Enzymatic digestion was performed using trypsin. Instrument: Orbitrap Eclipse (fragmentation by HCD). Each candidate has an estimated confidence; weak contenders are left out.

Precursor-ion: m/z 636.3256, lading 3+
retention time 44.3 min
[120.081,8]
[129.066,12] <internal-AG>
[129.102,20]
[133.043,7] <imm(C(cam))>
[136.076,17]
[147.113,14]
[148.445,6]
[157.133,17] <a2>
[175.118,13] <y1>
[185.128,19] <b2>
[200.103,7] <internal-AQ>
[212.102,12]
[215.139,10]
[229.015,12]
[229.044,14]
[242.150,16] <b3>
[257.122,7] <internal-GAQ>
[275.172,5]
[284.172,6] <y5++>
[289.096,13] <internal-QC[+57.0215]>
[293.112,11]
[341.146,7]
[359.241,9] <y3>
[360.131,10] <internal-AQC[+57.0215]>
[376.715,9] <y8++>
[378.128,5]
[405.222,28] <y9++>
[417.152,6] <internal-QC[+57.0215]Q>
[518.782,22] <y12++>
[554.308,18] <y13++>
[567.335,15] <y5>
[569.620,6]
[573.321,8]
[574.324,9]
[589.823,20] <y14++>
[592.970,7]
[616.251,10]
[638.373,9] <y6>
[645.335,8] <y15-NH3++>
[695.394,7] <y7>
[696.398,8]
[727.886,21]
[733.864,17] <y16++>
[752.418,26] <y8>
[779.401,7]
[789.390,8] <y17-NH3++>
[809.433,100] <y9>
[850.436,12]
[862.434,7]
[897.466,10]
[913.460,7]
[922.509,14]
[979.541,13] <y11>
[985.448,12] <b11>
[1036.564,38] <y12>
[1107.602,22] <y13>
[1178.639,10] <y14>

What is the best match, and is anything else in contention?
LAGAQC[+57.0215]QAAGGLGGGAAHALR (confidence 99%)